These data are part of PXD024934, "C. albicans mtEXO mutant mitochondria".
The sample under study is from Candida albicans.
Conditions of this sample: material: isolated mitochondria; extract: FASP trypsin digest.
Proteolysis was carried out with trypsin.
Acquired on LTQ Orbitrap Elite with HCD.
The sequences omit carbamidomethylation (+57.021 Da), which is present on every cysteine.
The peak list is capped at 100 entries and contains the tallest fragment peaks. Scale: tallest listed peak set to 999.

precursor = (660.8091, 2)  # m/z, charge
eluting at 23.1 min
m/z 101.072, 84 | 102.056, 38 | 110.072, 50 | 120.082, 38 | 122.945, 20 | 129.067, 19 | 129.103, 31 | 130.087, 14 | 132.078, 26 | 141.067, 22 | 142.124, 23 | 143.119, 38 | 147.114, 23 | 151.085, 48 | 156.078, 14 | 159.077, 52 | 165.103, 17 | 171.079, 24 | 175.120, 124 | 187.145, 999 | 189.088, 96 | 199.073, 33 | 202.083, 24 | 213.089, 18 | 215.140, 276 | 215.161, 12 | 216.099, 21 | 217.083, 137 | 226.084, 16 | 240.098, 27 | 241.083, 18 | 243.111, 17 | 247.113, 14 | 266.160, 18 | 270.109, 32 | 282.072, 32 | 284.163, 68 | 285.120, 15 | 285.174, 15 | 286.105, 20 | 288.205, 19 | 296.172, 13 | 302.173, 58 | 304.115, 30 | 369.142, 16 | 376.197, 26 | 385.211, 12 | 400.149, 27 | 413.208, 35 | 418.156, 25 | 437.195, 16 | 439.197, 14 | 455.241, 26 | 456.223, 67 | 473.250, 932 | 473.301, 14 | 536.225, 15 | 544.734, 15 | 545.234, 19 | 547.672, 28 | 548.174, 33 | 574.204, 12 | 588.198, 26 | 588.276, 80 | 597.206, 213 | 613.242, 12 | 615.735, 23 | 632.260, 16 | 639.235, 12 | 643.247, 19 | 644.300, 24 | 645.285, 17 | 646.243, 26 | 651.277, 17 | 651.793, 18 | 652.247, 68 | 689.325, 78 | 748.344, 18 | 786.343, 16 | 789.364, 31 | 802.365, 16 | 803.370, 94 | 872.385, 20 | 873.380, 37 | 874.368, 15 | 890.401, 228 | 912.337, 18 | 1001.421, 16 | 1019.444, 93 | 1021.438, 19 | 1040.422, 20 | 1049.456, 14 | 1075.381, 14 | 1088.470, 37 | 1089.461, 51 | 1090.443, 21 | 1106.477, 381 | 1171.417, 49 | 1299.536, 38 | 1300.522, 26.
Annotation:
175.120	y1 +R
376.197	y3 +SN
473.250	y4 +P
588.276	y5 +D
689.325	y6 +T
803.370	y7 +N
890.401	y8 +S
1019.444	y9 +E
1106.477	y10 +S
215.140	b2 +TL
302.173	b3 +S
455.241	y4-H2O
456.223	y4-NH3
786.343	y7-NH3
872.385	y8-H2O
873.380	y8-NH3
437.195	y8-NH3²⁺
1088.470	y10-H2O
544.734	y10-H2O²⁺
545.234	y10-NH3²⁺
284.163	b3-H2O
413.208	b4-H2O
187.145	a2
189.088	internal SE-CO
199.073	internal SE-H2O
202.083	internal SN
213.089	internal DP
216.099	internal NT
217.083	internal SE
286.105	internal SES-H2O
304.115	internal SES
418.156	internal SESN
102.056	E immonium
Peptide: TLSESNTDPSNR
Match probability: 0.99
Runners-up: nothing close
Modifications: none
Elemental formula: C51H85N17O24
Calculated mass: 1319.5953 Da
Explained intensity: 70%
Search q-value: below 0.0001
From protein: Tryptophan--tRNA ligase, mitochondrial (MSW1, Q5AG80)
Position in protein: 83-94